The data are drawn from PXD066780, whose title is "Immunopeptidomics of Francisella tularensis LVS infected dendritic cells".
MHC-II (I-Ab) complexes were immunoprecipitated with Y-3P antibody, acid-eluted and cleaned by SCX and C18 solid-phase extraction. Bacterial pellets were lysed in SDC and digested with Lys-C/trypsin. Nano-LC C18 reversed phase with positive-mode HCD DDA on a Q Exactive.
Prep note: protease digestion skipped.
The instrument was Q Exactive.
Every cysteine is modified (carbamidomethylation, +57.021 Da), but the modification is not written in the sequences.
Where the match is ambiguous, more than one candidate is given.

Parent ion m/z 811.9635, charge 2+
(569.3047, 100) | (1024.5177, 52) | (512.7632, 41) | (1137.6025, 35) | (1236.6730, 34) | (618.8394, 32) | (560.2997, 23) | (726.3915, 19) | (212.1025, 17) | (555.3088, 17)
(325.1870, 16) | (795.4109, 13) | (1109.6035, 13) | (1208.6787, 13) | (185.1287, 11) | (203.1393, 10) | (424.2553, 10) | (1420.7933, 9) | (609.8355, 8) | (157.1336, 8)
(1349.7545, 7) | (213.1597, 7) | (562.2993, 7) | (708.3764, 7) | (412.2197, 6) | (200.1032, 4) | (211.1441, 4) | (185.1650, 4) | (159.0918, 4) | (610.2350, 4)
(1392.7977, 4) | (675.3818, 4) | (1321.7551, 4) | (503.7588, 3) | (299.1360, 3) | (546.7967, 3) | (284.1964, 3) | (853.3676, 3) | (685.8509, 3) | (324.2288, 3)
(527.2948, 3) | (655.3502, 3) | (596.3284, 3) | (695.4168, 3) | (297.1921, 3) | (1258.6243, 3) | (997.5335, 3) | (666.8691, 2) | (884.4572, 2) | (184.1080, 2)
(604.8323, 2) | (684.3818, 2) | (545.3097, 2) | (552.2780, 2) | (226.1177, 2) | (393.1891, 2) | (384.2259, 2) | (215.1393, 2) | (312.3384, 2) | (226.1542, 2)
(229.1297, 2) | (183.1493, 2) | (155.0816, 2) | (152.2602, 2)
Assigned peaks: {"y(2) +LA": 203.1393, "b(4)": 527.2948, "b(5) +Q": 655.3502, "b(6) +A": 726.3915, "b(9) +SPN": 1024.5177, "b(9)++": 512.7632, "b(10) +I": 1137.6025, "b(10)++": 569.3047, "b(11) +V": 1236.6730, "b(11)++": 618.8394, "b(12) +I": 1349.7545, "b(12)++": 675.3818, "b(13) +A": 1420.7933, "y(2)-H2O": 185.1287, "b(6)-H2O": 708.3764, "b(7)-H2O": 795.4109, "b(9)-H2O++": 503.7588, "b(10)-H2O++": 560.2997, "b(11)-H2O++": 609.8355, "b(12)-NH3++": 666.8691, "a(2)": 215.1393, "a(10)": 1109.6035, "a(11)": 1208.6787, "a(12)": 1321.7551, "a(13)": 1392.7977, "PN-CO internal": 184.1080, "IV-CO internal": 185.1650, "QA internal": 200.1032, "PN internal": 212.1025, "IV internal": 213.1597, "VIA internal": 284.1964, "SPN internal": 299.1360, "PNI internal": 325.1870, "SPNI internal": 412.2197, "PNIV internal": 424.2553}
Leading candidate: ELQRQASPNIVIALA (confidence 99%)
Modified residues: none | Formula: C71H123N21O22 | Theoretical neutral mass: 1621.9152 Da | Bonds covered: 8 of 14 | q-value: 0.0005 | Species: Mus musculus | Neutral mass: 1621.912 Da | Order not fixed by the main ion series: E1-R4, S7-N9, L14-A15